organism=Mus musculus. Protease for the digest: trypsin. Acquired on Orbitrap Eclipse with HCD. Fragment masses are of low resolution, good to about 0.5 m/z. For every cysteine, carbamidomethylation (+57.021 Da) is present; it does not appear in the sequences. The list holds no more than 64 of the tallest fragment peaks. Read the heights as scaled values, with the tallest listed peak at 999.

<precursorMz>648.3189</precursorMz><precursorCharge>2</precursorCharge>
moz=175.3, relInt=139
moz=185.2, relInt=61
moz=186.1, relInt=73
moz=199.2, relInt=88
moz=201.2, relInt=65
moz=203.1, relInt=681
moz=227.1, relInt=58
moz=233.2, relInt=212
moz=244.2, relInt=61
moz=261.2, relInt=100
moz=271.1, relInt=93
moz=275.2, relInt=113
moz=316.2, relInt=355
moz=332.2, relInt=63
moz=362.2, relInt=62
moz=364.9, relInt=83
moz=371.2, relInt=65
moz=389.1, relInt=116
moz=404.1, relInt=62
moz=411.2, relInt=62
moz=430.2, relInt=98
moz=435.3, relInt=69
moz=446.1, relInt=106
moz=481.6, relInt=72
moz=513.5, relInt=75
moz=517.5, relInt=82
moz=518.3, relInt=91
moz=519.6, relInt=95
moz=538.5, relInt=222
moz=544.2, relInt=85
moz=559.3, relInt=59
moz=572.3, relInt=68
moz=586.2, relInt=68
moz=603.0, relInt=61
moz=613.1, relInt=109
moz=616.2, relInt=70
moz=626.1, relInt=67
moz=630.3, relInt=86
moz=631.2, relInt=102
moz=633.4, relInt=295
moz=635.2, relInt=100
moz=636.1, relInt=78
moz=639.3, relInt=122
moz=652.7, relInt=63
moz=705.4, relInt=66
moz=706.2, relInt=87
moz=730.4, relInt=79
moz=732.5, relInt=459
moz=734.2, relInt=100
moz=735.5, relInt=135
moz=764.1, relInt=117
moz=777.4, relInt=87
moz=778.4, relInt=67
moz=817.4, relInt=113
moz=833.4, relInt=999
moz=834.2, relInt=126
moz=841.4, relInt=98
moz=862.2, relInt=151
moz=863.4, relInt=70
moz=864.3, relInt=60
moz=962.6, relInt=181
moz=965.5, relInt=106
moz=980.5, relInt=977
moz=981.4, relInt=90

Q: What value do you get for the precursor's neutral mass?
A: The calculation (m/z − 1.00728) × 2 returns 1294.623 Da.

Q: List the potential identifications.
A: AMLFTVDNEAGK - 0.99

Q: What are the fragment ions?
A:
b(2)-H2O: 185.2
b(2): 203.1
y(3): 275.2
b(3): 316.2
y(4): 404.1
a(4): 435.3
y(5): 518.3
y(6)-NH3: 616.2
y(6): 633.4
parent-H2O 2+: 639.3
y(7): 732.5
b(7): 778.4
y(8): 833.4
y(8) M+1: 834.2
y(9): 980.5
y(9) M+1: 981.4